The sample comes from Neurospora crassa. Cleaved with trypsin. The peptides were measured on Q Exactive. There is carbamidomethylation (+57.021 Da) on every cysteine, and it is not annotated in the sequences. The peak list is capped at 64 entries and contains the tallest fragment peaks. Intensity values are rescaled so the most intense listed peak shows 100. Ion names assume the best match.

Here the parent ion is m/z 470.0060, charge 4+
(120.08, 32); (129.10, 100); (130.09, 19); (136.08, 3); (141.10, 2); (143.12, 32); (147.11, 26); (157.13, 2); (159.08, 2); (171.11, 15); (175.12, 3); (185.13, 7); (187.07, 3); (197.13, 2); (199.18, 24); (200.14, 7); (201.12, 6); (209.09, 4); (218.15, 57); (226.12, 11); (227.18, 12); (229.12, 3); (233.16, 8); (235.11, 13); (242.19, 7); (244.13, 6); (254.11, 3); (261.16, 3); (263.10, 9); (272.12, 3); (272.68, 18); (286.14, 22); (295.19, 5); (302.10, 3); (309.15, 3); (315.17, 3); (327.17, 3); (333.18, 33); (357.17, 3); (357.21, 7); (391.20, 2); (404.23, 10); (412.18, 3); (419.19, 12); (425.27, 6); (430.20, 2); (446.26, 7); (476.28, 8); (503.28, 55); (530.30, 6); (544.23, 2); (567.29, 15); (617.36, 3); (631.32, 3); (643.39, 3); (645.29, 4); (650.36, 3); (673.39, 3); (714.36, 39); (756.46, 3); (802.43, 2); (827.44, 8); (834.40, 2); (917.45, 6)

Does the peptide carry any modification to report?
No modification to report.

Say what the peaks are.
y1-H2O 129.10
y2 218.15
y5 503.28
y3 333.18
F immonium 120.08
y1 147.11
internal GLD 286.14
y1-NH3 130.09
b3 357.21
y4 446.26
y2-H2O 200.14
b2 242.19
b4-NH3^2 244.13
y2-NH3 201.12
y9 917.45
b5 617.36
y7 673.39
internal DEG 302.10
internal EGLG 357.17
b11^2 631.32
y3-H2O 315.17
internal KDEG 430.20
internal KDF 391.20
y8 802.43

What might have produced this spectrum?
1. IKDFLTNKDEGLGLDAK, probability 99%

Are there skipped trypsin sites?
Yes; the enzyme missed 2, after K2 and K8.

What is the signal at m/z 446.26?
The m/z 446.26 peak is y4, meaning the last 4 residues (LDAK), charge 1+.

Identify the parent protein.
Translation factor sui1 (NCU01981, Q7SE79), residues 94 to 110.

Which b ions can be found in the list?
b2, b3, b5 and b11.